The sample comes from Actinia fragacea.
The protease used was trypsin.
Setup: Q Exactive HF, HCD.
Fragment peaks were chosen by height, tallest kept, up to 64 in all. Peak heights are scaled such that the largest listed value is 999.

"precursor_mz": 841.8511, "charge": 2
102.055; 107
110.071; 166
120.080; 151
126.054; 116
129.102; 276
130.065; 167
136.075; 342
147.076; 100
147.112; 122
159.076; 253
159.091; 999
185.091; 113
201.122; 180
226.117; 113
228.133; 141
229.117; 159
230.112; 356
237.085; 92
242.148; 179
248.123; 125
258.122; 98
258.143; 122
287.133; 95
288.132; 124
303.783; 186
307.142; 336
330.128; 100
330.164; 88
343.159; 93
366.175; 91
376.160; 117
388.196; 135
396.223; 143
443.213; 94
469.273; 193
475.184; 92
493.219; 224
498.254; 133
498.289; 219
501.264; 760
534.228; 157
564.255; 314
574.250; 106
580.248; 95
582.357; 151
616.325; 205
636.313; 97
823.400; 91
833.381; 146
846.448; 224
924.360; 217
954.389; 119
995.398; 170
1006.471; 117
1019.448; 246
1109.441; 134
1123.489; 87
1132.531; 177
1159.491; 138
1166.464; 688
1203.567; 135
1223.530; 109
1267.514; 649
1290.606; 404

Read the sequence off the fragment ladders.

A precursor at m/z 841.8511 with charge 2+ means a neutral mass of 1681.688 Da.

y ions read from the C-terminal end; the starting point is water plus a proton (19.018):
y1 147.112: +128.094 = K
y2 307.142: +160.030 = C(+57.02)
y3 493.219: +186.077 = W
y4 564.255: +71.036 = A
y ion 924.360: +360.105 = unidentified residues
y ion 995.398: +71.038 = A
y ion 1109.441: +114.043 = N
y ion 1166.464: +57.023 = G
y ion 1267.514: +101.050 = T
From: last y ion; to: whole peptide (MH+); difference: 415.18 = unidentified residues

Here is the b series, read from the N-terminus and starting from a proton (1.007):
b2 159.076: +158.069 = possibly A + S, or G + T (order not shown)
b3 230.112: +71.036 = A

From b 230.112, y 1267.514 and the neutral mass: 186.08 = W

So far the sequence reads {158.069}AWTGNA{360.105}AWC(cam)K, with masses in place of the unread parts.

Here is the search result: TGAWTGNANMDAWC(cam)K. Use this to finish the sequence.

158.069: TG, 158.069 by calculation
360.105: NMD, 360.110 by calculation
Calculated mass 1681.698 Da; observed 1681.688 Da.

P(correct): 0.99
Fragment annotation:
129.102 → y1-18
147.112 → y1
159.076 → b2
159.091 → imm W
230.112 → b3
307.142 → y2
493.219 → y3
564.255 → y4
924.360 → y7
995.398 → y8
1109.441 → y9
1166.464 → y10
1267.514 → y11